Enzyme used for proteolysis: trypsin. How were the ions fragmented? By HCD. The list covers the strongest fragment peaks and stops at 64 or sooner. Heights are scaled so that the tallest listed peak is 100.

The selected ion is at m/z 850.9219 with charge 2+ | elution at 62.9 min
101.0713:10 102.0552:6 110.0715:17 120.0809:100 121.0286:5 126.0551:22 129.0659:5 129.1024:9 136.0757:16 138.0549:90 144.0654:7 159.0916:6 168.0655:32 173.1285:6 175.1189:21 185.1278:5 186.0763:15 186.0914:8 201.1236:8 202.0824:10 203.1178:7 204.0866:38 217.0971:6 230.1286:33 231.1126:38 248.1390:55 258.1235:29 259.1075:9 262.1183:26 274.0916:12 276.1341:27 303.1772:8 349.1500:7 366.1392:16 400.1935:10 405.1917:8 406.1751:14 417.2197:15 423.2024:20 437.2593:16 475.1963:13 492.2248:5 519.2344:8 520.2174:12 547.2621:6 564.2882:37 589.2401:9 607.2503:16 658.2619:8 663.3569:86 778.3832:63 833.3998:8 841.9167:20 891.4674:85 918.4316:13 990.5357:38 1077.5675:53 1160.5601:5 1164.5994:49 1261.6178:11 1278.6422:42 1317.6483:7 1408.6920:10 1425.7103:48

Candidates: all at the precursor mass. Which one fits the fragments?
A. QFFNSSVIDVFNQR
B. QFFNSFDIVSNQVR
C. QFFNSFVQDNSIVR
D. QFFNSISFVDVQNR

QFFNSSVIDVFNQR, labeled A.

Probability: 0.99
Assigned peaks:
ion	m/z
immonium F	120.08
y_5	663.36
y_7	891.47
y_6	778.38
a_2	248.14
y_9	1077.57
y_10	1164.60
y_12	1425.71
y_11	1278.64
y_8	990.54
y_4	564.29
b_2-H2O	258.12
b_2	276.13
internal FN	262.12
y_1	175.12
prec-H2O(2+)	841.92
b_3	423.20
b_5-NH3	607.25
y_3	417.22
b_3-NH3	406.18
b_4-NH3	520.22
y_11-NH3	1261.62
y_12-NH3	1408.69
a_1	101.07
internal NS	202.08
y_3-NH3	400.19
b_2-NH3	259.11
b_3-H2O	405.19
b_4-H2O	519.23
y_2	303.18
internal FNS	349.15
y_4-NH3	547.26